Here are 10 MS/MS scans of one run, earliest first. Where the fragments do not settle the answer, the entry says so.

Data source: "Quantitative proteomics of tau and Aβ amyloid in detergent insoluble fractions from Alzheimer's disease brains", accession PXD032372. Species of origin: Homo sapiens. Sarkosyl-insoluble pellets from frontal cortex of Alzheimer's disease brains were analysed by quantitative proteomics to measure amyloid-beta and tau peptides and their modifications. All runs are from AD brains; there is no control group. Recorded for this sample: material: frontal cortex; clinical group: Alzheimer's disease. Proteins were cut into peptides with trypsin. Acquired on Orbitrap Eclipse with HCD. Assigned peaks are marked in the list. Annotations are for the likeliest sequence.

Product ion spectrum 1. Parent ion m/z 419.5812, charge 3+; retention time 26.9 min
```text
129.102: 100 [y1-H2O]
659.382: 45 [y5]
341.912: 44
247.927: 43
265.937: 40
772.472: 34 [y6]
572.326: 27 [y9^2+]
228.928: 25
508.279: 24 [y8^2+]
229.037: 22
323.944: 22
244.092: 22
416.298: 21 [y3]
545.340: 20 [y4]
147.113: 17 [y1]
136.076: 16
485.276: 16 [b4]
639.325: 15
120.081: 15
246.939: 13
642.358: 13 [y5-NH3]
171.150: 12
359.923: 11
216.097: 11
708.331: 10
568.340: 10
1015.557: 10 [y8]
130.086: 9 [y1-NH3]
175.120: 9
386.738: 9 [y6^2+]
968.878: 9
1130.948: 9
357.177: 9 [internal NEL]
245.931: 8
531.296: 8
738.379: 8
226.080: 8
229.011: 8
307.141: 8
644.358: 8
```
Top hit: LKNELNELRK
Probability: 99%
Calculated mass: 1255.7248 Da
Order not fixed by the main ion series: N3-E4, L8-R9

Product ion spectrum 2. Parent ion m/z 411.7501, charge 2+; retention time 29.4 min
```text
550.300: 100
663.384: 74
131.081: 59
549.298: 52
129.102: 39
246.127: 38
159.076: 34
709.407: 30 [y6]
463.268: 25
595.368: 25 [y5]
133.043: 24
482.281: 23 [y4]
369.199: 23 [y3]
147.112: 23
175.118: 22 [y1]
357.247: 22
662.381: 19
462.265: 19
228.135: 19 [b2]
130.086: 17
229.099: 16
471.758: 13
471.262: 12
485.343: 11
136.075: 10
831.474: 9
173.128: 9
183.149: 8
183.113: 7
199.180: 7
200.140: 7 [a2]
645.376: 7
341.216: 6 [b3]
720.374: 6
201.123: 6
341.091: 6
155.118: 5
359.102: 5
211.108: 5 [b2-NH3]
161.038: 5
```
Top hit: INLIGHR
Probability: 80%
Alternative assignments: something unlisted (20%)

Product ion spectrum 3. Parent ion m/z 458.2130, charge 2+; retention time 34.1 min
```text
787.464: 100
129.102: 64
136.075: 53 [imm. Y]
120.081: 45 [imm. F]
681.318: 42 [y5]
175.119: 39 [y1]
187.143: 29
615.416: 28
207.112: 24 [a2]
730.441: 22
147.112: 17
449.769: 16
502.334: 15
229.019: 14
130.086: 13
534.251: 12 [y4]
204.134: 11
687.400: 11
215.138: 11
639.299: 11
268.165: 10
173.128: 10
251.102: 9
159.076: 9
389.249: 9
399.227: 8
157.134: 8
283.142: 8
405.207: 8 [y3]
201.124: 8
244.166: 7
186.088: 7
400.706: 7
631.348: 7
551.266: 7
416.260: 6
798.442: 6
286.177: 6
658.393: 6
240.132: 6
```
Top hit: AYFETER
Probability: 75%
Alternative assignments: something unlisted (25%)
Another precursor seems to contribute: KGDIITIR, charge 2, m/z 458.28; its peaks: y3 389.249, y4 502.334, y5 615.416, y6 730.441, y7 787.464

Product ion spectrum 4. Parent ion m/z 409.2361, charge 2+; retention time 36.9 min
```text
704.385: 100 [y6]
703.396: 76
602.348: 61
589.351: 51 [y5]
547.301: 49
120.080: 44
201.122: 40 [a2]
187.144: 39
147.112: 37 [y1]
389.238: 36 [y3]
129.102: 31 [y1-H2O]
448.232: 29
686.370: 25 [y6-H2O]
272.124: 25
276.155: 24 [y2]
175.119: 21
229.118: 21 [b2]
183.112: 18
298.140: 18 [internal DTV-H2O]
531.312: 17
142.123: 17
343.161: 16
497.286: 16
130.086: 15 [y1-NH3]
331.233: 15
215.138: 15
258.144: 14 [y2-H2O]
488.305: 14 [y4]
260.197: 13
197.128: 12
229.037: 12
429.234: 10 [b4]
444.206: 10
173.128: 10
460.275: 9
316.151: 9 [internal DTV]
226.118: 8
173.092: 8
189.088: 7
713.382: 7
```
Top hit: LDTVLEK
Probability: 95%
Calculated mass: 816.4593 Da
Order not fixed by the main ion series: none
Another precursor seems to contribute: ITAAEALK, charge 2, m/z 408.74; its peaks: b2 215.138, y2 260.197, y3 331.233, y4 460.275, y5 531.312, y6 602.348, y7 703.396

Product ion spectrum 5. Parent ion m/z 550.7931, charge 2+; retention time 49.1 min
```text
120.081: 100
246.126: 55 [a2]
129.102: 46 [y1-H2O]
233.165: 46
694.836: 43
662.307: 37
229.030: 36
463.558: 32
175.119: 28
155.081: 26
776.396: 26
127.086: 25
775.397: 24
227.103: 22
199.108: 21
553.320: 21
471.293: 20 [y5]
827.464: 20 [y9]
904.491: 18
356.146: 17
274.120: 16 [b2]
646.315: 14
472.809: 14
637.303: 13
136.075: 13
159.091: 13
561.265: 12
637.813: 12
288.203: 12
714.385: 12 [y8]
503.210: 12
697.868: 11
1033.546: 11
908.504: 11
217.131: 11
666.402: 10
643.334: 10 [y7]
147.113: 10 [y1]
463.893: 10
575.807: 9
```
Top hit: C(+57.02)ILAGDPAVGK
Probability: 80%
Alternative assignments: something unlisted (20%)

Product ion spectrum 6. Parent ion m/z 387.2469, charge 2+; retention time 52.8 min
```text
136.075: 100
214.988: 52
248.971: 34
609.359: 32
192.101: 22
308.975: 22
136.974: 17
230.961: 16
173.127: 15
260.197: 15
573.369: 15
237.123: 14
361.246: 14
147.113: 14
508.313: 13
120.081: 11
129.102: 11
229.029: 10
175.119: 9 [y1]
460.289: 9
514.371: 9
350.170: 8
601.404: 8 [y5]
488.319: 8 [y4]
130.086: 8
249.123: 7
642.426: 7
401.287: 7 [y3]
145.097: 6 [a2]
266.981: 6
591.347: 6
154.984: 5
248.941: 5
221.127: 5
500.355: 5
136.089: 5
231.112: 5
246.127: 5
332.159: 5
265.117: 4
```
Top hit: TAISLLR
Probability: 75%
Alternative assignments: something unlisted (25%)

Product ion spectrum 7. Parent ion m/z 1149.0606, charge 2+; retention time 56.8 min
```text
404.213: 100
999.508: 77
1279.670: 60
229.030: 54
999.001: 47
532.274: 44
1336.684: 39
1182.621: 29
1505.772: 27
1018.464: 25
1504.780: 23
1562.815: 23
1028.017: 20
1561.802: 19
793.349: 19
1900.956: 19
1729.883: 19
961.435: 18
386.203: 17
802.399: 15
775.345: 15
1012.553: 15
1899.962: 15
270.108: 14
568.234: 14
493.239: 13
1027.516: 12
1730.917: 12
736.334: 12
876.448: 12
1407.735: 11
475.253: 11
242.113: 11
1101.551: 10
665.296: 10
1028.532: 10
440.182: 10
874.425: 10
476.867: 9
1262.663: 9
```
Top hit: unidentified

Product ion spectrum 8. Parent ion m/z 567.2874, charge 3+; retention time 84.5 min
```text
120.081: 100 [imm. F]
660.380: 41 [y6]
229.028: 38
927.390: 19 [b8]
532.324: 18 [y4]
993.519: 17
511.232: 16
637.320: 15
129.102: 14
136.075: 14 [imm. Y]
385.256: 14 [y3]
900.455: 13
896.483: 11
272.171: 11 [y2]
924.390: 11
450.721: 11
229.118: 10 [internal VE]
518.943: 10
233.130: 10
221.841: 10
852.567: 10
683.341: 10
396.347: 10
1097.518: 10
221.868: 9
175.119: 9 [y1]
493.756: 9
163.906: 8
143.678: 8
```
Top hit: EHPGYVEDLGAFIPR
Probability: 90%
Calculated mass: 1698.8366 Da
Order not fixed by the main ion series: E1-D8, G10-A11

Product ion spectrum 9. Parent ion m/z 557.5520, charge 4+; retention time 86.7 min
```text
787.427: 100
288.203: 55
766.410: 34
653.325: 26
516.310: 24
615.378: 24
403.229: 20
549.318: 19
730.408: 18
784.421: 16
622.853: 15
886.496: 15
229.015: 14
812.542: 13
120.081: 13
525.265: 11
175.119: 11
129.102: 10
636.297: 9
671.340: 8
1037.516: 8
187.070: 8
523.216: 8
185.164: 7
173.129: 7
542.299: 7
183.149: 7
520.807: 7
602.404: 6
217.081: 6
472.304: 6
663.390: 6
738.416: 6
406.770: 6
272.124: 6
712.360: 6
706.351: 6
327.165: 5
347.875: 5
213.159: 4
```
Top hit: no reliable match
Several fragments fit a peptide of similar m/z: EDGKLQLVGDVIDLR, charge 3, m/z 557.31; its peaks: y1 175.119, y2 288.203, y3 403.229, y5 615.378, b6 671.340, y6 730.408, b7 784.421, y7 787.427, y8 886.496

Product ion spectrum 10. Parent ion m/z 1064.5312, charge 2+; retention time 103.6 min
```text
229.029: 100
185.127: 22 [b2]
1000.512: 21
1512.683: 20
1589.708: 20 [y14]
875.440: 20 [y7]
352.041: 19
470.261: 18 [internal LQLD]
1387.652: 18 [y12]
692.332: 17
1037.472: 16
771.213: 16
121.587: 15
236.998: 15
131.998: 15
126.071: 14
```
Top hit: AILQLDSPESAQSMYSFLK
Probability: 60%
Alternative assignments: something unlisted (40%)